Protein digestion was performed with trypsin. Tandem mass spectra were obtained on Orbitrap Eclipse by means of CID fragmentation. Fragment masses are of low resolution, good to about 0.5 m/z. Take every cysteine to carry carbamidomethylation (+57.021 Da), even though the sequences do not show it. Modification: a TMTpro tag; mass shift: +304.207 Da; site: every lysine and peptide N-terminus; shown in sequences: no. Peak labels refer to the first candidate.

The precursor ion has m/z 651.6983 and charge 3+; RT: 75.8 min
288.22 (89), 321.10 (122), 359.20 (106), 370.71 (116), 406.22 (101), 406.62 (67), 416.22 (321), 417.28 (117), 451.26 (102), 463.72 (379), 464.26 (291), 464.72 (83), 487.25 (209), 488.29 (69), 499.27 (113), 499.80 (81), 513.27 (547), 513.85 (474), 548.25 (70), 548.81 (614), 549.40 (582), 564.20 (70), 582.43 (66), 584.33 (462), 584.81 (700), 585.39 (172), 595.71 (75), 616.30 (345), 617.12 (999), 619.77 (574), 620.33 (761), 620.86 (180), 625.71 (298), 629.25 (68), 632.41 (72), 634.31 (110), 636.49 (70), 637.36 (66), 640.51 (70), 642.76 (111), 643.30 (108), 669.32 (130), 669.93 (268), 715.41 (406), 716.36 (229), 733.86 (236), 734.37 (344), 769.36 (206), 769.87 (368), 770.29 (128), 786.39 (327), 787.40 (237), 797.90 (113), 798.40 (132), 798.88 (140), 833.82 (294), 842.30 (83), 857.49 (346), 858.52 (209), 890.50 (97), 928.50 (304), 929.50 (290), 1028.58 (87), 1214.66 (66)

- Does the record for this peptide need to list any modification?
  Negative.

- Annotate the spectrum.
  y2 288.22; b3^2+ 321.10; y3 359.20; b4^2+ 370.71; b5^2+ 406.22; y4 416.22; y4 iso1 417.28; b6^2+ 463.72; y5 487.25; y5 iso1 488.29; b7^2+ 513.27; b8^2+ 548.81; b9^2+ 584.81; y6 616.30; b10^2+ 620.33; b11^2+ 669.32; y7 715.41; y7 iso1 716.36; b12^2+ 734.37; b13^2+ 769.87; y8 786.39; b14^2+ 798.40; b15^2+ 833.82; y9 857.49; y9 iso1 858.52; y10 928.50

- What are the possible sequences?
  QHAVADVAAAVEAGALR
Certainty: 99%
Alternatives: nothing close

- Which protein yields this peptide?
  Bifunctional protein: zinc-containing alcohol dehydrogenase, quinone oxidoreductase (NADPH:quinone reductase), Similar to arginate lyase (KY5_7318, A0A291QLE4), residues 284 to 300.